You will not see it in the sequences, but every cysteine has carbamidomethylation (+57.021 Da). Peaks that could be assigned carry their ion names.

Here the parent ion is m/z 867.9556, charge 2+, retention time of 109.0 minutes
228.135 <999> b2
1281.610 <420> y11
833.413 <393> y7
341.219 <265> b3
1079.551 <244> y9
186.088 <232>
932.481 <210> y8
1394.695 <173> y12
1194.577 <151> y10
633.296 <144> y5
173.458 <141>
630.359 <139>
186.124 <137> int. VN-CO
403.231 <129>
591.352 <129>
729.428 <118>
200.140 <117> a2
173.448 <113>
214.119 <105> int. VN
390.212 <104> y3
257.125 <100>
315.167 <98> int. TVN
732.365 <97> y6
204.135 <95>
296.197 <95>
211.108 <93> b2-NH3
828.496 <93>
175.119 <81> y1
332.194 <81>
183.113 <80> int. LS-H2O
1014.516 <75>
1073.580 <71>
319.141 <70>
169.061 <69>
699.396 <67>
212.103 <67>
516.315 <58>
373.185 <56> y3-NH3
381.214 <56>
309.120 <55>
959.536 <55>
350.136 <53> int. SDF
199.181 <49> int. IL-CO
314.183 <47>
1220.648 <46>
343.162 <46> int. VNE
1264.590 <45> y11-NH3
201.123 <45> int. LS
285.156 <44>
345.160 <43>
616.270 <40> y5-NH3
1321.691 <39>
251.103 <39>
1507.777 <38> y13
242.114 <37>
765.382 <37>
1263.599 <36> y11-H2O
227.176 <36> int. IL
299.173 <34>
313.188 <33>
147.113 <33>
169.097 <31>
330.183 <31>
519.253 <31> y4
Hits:
1. LNILSDFVTVNENTR: almost certain
Modifications: none | Molecular formula: C75H123N21O26 | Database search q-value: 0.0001 | From protein: 1-phosphofructokinase (pfkB, D5RB97) | Residues: 79-93 | Organism: Fusobacterium nucleatum | Precursor neutral mass: 1733.897 Da | Order not shown by the fragments: L1-N2, N13-T14
Likely co-fragmented peptide: GQASATFNMVVNLAQGK (2+), giving y1 147.113, b2 186.088, y2 204.135, b3 257.125, y3 332.194, y4 403.231, y5 516.315, y6 630.359, y7 729.428, y8 828.496, y9 959.536, y10 1073.580, y11 1220.648, y12 1321.691

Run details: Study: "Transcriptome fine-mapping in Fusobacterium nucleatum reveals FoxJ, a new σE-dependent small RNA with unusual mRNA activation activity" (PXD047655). The sample analysed here came from Fusobacterium nucleatum subsp. nucleatum ATCC 23726. Sample conditions: strain: ATCC 23726; material: cells; genome: NZ_CP028109.1. The digest was prepared with trypsin. Instrument = Orbitrap Fusion; fragmentation = HCD.